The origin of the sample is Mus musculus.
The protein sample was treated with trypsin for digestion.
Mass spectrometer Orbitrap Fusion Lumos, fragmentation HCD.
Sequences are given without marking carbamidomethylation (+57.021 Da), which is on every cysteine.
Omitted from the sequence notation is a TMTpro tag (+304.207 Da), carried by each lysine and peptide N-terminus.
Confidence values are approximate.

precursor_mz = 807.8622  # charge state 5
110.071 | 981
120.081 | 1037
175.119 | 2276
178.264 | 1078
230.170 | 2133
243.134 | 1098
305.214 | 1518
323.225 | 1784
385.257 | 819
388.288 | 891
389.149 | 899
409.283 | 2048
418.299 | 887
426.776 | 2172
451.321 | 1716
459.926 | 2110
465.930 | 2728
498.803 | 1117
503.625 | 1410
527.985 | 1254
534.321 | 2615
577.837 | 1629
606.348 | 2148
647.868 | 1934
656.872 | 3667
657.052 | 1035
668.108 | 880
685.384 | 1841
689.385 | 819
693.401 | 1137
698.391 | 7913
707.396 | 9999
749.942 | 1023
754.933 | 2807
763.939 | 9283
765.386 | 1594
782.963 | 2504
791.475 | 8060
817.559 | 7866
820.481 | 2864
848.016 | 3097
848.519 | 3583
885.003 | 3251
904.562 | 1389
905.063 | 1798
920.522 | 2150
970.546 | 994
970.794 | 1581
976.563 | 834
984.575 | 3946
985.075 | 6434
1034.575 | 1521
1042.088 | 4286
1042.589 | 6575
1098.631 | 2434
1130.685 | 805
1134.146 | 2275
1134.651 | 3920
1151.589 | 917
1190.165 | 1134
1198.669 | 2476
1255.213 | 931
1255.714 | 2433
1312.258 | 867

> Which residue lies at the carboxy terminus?
Arginine, symbol R.

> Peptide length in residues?
Peptide length = 29 residues.

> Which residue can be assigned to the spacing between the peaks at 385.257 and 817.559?
The residue matching the gap of 432.302 is lysine (K) with a TMTpro tag, residue mass 432.302.

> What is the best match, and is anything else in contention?
  KDGSASGTTLLEALDCILPPTRPTDKPLR	0.99

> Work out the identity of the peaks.
707.396: b9(2+) | 763.939: b10(2+) | 791.475: y11(2+) | 698.391: b9-H2O(2+) | 817.559: y4 | 1042.589: y15(2+) M+1 | 985.075: y14(2+) M+1 | 1042.088: y15(2+) | 984.575: y14(2+) | 1134.651: y17(2+) M+1 | 656.872: b8(2+) | 848.519: y12(2+) M+1 | 885.003: b12(2+) | 848.016: y12(2+) | 820.481: b11(2+) | 754.933: b10-H2O(2+) | 534.321: b5(2+) | 782.963: y11-NH3(2+) | 1198.669: y18(2+) | 1098.631: y16(2+) | 1255.714: y19(2+) M+1 | 175.119: y1 | 1134.146: y17(2+) | 426.776: b2(2+) | 920.522: b13(2+) | 606.348: b7(2+) | 409.283: y4(2+) | 647.868: b8-H2O(2+) | 905.063: y13(2+) M+1 | 577.837: b6(2+) | 1034.575: b15(2+) | 305.214: tag ion | 904.562: y13(2+) | 527.985: y11(3+) | 1190.165: y18-NH3(2+) | 498.803: b4(2+) | 243.134: int LE | 1255.213: y19(2+) | 389.149: int LDC | 385.257: y3 | 1130.685: y7

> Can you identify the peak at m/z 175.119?
m/z: 175.119 | Ion: y1 | Description: the last residue (R), charge 1+

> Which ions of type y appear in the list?
y1, y3, y4, y7, y11, y12, y13, y14, y15, y16, y17, y18 and y19.

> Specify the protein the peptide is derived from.
Elongation factor 1-alpha 1 (Eef1a1, P10126), residues 219 to 247.